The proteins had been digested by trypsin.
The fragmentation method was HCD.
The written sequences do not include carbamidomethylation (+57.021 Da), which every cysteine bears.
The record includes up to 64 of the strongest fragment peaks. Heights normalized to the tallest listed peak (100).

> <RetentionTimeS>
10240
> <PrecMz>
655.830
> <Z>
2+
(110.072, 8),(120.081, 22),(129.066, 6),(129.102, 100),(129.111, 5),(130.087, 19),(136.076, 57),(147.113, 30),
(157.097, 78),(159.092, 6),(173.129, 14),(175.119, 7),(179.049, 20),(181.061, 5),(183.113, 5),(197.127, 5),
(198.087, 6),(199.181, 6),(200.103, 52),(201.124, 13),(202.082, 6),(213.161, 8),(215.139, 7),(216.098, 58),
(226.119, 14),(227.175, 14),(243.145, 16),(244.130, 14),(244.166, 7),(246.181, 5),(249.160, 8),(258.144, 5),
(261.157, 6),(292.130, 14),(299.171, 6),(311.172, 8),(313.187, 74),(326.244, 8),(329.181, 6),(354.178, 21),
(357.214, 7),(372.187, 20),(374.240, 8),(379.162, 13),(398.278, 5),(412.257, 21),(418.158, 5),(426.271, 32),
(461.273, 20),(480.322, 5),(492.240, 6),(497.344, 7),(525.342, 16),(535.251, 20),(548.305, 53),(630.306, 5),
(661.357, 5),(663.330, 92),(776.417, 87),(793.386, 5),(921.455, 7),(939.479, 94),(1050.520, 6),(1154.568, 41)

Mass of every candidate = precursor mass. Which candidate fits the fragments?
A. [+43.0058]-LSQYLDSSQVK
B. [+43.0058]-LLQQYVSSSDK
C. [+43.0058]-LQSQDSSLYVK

A - [+43.0058]-LSQYLDSSQVK. Matching b and y ions: 13 for A, 3 for B and 6 for C.

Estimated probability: 99%
Fragment annotation:
129.102 a1
130.087 y1-NH3
136.076 Imm-Y
147.113 y1
157.097 b1
198.087 internal SQ-H2O
216.098 internal SQ
226.119 b2-H2O
244.130 b2
246.181 y2
292.130 internal QY
354.178 b3-H2O
357.214 y3-NH3
372.187 b3
374.240 y3
379.162 internal SQY
418.158 internal DSSQ
461.273 y4
535.251 b4
548.305 y5
663.330 y6
776.417 y7
939.479 y8
1050.520 y9-NH3
1154.568 y10